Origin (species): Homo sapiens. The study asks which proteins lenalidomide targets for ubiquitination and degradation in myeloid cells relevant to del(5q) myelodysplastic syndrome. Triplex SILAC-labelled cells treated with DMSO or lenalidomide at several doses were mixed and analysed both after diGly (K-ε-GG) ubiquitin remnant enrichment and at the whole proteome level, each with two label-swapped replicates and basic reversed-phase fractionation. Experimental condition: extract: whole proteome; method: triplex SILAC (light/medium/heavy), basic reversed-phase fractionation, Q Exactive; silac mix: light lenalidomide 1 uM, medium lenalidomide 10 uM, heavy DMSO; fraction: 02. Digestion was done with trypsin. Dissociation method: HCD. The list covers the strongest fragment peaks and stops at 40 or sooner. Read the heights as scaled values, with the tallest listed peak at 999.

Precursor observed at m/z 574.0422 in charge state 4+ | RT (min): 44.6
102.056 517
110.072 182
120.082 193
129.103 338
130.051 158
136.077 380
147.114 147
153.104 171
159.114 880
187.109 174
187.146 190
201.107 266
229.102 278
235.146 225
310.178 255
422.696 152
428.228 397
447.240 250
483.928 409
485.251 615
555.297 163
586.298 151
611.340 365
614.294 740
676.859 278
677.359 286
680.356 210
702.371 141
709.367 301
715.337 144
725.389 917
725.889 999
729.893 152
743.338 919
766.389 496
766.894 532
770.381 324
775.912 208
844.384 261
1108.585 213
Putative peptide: RVGN[Deamidated]GEETPMIGDKVYVHYK
Certainty: 99%
Modifications: deamidation on N4
Elemental formula: C101H157N27O32S
Calculated monoisotopic mass: 2292.1209 Da
Mass error: +8.2 ppm
Bonds covered: 12 of 19
Source protein: Peptidyl-prolyl cis-trans isomerase FKBP5 (FKBP5, Q13451)
Location: 39-58
Taxon: Homo sapiens
Precursor neutral mass: 2292.140 Da
Labelled peaks: 147.114 = y1+, 310.178 = y2+, 447.240 = y3+, 709.367 = y5+, 1108.585 = y9+, 611.340 = y10++, 676.859 = y11++, 725.389 = y12++, 483.928 = y12+++, 775.912 = y13++, 428.228 = b4+, 485.251 = b5+, 614.294 = b6+, 743.338 = b7+, 844.384 = b8+, 422.696 = b8++, 129.103 = y1-H2O+, 586.298 = a6+, 715.337 = a7+, 201.107 = int PM-CO, 229.102 = int PM, 102.056 = imm(E), 110.072 = imm(H), 136.077 = imm(Y), 677.359 = y11++ isotope, 725.889 = y12++ isotope